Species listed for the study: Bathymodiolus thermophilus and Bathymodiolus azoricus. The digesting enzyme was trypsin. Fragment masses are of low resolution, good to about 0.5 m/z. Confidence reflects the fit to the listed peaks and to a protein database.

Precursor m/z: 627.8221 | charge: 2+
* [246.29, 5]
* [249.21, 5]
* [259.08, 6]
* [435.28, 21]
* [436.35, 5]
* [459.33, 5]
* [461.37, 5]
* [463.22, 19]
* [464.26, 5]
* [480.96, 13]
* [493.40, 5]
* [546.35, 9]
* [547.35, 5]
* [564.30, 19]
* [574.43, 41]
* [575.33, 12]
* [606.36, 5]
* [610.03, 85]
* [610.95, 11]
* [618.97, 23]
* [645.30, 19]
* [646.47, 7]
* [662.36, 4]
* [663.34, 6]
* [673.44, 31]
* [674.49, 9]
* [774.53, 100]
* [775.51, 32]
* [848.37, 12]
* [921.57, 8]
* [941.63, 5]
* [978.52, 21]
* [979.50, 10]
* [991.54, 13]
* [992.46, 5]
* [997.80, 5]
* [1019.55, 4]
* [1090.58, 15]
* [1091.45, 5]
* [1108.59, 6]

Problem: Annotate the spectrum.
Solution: y(2) at 246.29; y(4) at 459.33; y(5) at 574.43; y(6) at 673.44; y(7) at 774.53; y(8) at 921.57; y(8)^2+ at 461.37; y(9) at 978.52; y(9)-H2O^2+ at 480.96; b(2)-H2O at 259.08; b(4)-H2O at 463.22; b(5)-H2O at 564.30; b(6)-H2O at 663.34; b(9)-H2O at 991.54; b(10)-H2O at 1090.58; a(2) at 249.21; p-H2O^2+ at 618.97; y(5) isotope at 575.33; y(6) isotope at 674.49; y(7) isotope at 775.51; y(9) isotope at 979.50; b(10)-H2O isotope at 1091.45

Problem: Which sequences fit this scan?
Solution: EFGFTVDNVVK (prob. 99%)